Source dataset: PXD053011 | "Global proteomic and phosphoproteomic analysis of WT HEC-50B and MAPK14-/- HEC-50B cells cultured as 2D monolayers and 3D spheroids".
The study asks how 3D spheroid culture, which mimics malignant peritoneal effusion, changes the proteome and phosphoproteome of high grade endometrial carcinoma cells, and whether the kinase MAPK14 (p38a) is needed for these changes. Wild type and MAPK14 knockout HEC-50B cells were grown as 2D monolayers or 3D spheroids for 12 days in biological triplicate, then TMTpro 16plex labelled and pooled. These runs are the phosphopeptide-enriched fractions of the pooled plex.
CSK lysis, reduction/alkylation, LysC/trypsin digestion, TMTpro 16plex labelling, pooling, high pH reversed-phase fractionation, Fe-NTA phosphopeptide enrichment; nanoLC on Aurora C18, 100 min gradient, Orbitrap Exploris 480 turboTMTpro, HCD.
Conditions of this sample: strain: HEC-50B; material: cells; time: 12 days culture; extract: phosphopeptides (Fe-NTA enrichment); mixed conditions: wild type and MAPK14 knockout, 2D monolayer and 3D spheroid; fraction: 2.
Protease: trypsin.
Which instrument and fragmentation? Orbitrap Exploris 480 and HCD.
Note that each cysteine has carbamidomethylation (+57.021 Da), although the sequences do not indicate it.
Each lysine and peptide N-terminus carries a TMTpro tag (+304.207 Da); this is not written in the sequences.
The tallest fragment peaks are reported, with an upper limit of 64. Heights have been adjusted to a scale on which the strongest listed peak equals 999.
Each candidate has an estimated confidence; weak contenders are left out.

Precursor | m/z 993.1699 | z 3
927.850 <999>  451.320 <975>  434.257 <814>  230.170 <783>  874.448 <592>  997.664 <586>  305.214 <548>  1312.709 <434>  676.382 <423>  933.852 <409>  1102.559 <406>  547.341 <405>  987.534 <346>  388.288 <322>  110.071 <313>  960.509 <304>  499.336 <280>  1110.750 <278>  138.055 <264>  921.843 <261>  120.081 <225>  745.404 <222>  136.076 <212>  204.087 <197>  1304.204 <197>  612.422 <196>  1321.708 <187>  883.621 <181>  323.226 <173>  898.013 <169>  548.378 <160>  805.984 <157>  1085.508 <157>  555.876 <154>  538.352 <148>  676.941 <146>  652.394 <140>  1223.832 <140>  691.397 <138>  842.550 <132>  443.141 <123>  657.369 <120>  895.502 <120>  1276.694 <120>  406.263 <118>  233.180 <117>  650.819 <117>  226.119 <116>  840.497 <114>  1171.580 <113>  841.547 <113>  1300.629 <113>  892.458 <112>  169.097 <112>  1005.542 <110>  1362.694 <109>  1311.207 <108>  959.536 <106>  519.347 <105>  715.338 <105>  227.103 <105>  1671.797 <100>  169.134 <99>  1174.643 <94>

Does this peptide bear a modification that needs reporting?
Yes. Reportable: phosphorylation on S4 and phosphorylation on S8.

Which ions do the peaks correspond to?
mz,ion
451.320,y1+ +K
883.621,y2+ +K
997.664,y3+ +N
499.336,y3++
1110.750,y4+ +I
555.876,y4++
1223.832,y5+ +L
612.422,y5++
676.941,y6++ +E
805.984,y8++ +EE
434.257,b1+ +E
547.341,b2+ +I
676.382,b3+ +E
1085.508,b6+ +S[Phospho]EI
840.497,y9-H3PO4++
898.013,y10-H3PO4++
745.404,b4-H3PO4+
874.448,b5-H3PO4+
987.534,b6-H3PO4+
1102.559,b7-H3PO4+
406.263,a1+
519.347,a2+
960.509,precursor-H3PO4+++
305.214,intact tag

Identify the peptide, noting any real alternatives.
EIES[Phospho]EIDS[Phospho]EEELINKK
ID confidence: near certain

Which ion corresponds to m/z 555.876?
m/z 555.876 is due to y4++, that is, the last 4 residues (INKK), charge 2+.

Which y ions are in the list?
y1, y2, y3, y4, y5, y6 and y8.